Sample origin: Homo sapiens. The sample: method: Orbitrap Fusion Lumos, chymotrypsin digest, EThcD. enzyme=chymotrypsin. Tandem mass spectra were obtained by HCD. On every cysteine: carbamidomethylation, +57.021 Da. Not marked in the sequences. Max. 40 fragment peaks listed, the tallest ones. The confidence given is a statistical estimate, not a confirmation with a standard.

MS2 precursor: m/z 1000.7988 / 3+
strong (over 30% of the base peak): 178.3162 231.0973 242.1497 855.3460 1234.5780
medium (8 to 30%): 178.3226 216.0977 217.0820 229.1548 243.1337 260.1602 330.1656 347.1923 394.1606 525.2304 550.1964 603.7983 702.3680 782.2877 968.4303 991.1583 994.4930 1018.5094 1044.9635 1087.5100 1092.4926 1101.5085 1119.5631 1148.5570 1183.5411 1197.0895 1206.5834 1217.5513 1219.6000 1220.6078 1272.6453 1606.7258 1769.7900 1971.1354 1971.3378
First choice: SESGQGVTARNFPPSQDASGDLYTTSSQL (confidence 0.90)
PTMs: none | Chemical formula: C125H194N36O50 | Calculated mass: 2999.3745 Da | Share of listed intensity explained: 41% | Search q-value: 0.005 | Taxon: Homo sapiens | Observed mass: 2999.375 Da
What each peak is:
1234.5780,b12
242.1497,y2-H2O
216.0977,int(ASG)
1206.5834,a12
243.1337,y2-NH3
1101.5085,b22(2+)
1044.9635,b21(2+)
1087.5100,b11
217.0820,b2
347.1923,y3
260.1602,y2
1217.5513,b12-NH3
330.1656,y3-NH3
525.2304,int(PPSQD)